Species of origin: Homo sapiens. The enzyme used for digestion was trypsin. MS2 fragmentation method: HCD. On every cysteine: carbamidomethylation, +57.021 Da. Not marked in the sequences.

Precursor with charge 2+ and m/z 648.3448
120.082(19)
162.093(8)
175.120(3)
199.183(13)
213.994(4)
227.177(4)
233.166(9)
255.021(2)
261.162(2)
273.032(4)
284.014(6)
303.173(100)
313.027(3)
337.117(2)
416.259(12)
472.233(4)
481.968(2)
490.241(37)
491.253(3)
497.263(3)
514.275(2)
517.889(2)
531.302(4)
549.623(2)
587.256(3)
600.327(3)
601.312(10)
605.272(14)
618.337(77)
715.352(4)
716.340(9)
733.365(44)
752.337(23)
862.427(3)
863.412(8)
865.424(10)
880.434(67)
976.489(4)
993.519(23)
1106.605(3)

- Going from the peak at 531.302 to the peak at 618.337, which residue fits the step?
  Observed 87.035, residue mass 87.032, matched to serine (S).

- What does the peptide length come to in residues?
  Length: 10 residues.

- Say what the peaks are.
  immonium F (120.082) | a1 (162.093) | internal-LL-CO (199.183) | internal-LL (227.177) | internal-LF-CO (233.166) | internal-LF (261.162) | b2 (303.173) | b3 (416.259) | internal-SNNR (472.233) | y8^2 (497.263) | y4-NH3 (514.275) | y4 (531.302) | y5-H2O (600.327) | y5-NH3 (601.312) | y5 (618.337) | y6-H2O (715.352) | y6-NH3 (716.340) | y6 (733.365) | y7-H2O (862.427) | y7-NH3 (863.412) | y7 (880.434) | y8-NH3 (976.489) | y8 (993.519) | y9 (1106.605)

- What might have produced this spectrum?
  (+42.01)-FLLFDSNNRK
Certainty: 99%
Alternative assignments: none found

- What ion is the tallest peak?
  m/z 303.173 represents b2, namely the first 2 residues (FL), charge 1+.

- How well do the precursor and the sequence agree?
  Referenced to the computed m/z of 648.3408, the error is +6.2 ppm.

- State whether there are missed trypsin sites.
  1; cleavage was missed after R9.

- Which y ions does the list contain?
  y4, y5, y6, y7, y8 and y9.